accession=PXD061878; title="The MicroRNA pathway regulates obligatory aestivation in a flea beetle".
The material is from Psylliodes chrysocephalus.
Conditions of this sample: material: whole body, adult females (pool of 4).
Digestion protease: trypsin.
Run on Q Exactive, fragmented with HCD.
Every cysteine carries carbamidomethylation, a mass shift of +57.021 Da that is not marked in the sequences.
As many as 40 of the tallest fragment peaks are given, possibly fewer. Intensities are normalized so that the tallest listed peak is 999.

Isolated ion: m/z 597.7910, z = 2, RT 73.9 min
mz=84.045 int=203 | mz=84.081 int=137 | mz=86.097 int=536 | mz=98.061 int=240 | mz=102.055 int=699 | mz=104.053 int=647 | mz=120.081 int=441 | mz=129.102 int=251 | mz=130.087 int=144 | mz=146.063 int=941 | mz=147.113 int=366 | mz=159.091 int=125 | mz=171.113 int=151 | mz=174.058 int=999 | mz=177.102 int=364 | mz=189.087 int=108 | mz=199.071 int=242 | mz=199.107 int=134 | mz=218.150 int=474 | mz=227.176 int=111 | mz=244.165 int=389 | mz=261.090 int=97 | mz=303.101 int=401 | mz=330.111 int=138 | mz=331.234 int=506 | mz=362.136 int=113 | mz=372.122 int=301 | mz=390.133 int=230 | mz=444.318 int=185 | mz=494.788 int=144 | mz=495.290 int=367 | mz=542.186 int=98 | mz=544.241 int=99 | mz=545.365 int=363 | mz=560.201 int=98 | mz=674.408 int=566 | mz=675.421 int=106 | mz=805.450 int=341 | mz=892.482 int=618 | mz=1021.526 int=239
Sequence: [Acetyl]-MESMETILAK
ID confidence: 99%
Other possibilities: none in contention
Modified residues: acetylation on the N-terminus
Elemental formula: C50H87N11O18S2
Error: +0.2 ppm
Explained intensity: 74%
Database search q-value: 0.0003
Taxon: Psylliodes chrysocephalus
Stretches of unproven order: none
Peak annotations: [(147.113, "y1"), (218.150, "y2"), (331.234, "y3"), (444.318, "y4"), (545.365, "y5"), (674.408, "y6"), (805.450, "y7"), (892.482, "y8"), (1021.526, "y9"), (174.058, "b1"), (303.101, "b2"), (390.133, "b3"), (129.102, "y1-H2O"), (130.087, "y1-NH3"), (372.122, "b3-H2O"), (146.063, "a1"), (362.136, "a3"), (227.176, "int. IL"), (261.090, "int. ME"), (84.045, "Imm-E-H2O"), (84.081, "Imm-K-NH3"), (86.097, "Imm-L/I"), (102.055, "Imm-E"), (104.053, "Imm-M")]